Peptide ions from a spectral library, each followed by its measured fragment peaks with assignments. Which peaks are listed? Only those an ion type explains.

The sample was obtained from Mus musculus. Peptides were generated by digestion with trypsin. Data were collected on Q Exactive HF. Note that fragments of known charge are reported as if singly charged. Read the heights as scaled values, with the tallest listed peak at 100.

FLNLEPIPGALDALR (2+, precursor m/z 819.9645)
120.080 ... 28 [imm F]
175.118 ... 6 [y_1]
183.149 ... 7 [internal PI-CO]
200.138 ... 9 [internal LN-CO]
211.142 ... 5 [internal PI]
215.138 ... 4 [internal LE-CO]
228.134 ... 19 [internal LN]
233.164 ... 14 [a_2]
243.132 ... 4 [internal LE]
261.160 ... 13 [b_2]
341.218 ... 3 [internal LNL]
357.176 ... 9 [internal NLE]
359.238 ... 13 [y_3]
375.202 ... 29 [b_3]
406.734 ... 3 [y_8++]
454.227 ... 4 [internal NLEP]
460.292 ... 5 [a_4]
488.288 ... 3 [b_4]
715.417 ... 3 [y_7]
795.421 ... 4 [y_8-NH3]
812.456 ... 27 [y_8]
1022.598 ... 100 [y_10]
1133.637 ... 4 [y_11-H2O]
1151.636 ... 9 [y_11]
ID confidence: 99%

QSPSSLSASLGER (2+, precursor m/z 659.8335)
157.097 ... 22 [internal SP-CO]
175.119 ... 20 [y_1]
185.092 ... 19 [internal SP]
188.103 ... 22 [a_2]
198.087 ... 44 [b_2-H2O]
199.071 ... 11 [b_2-NH3]
216.097 ... 22 [b_2]
254.113 ... 23 [internal SPS-H2O]
272.123 ... 13 [internal SPS]
296.124 ... 10 [b_3-NH3]
361.183 ... 12 [y_3]
561.298 ... 23 [y_5]
632.335 ... 31 [y_6]
719.367 ... 100 [y_7]
832.449 ... 36 [y_8]
919.484 ... 40 [y_9]
1006.516 ... 34 [y_10]
1103.567 ... 94 [y_11]
ID confidence: 99%